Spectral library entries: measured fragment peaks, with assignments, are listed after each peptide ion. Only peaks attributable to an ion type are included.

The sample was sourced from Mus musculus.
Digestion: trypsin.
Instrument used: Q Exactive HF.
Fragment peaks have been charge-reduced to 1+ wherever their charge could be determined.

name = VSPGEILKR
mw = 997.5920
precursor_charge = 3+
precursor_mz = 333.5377
Peak m/z,Height,Ion
155.082,73,internal PG
157.097,47,internal SP-CO
158.093,11,y1-NH3
159.113,182,a2
167.082,21,internal SP-H2O
175.119,187,y1
185.093,26,internal SP
187.072,11,internal GE
187.108,135,b2
242.186,11,internal LK
284.124,124,internal PGE
286.188,20,y2-NH3
303.214,72,y2
371.157,15,internal SPGE
397.209,38,internal PGEI
399.271,12,y3-NH3
416.298,151,y3
529.383,222,y4
658.425,140,y5
697.438,14,y6-H2O
698.422,11,y6-NH3
715.447,852,y6
812.500,1000,y7
899.533,118,y8
END
Conf.: 99%

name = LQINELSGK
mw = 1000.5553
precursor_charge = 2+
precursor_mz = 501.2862
Peak m/z,Height,Ion
147.112,55,y1
186.123,14,y2-H2O
187.107,25,y2-NH3
204.134,89,y2
214.155,49,a2
225.123,188,b2-NH3
228.133,18,internal IN
242.149,418,b2
243.133,13,internal EL
244.091,75,internal NE
291.165,292,y3
339.164,44,internal INE-H2O
357.175,198,internal INE
404.249,146,y4
444.207,21,internal NELS
492.770,39,prec-NH3++
533.291,80,y5
581.288,17,b5-NH3
630.311,15,y6-NH3
647.333,321,y6
742.406,12,y7-H2O
760.417,1000,y7
870.466,200,y8-H2O
871.448,246,y8-NH3
888.472,76,y8
1001.566,30,prec
END
Conf.: 99%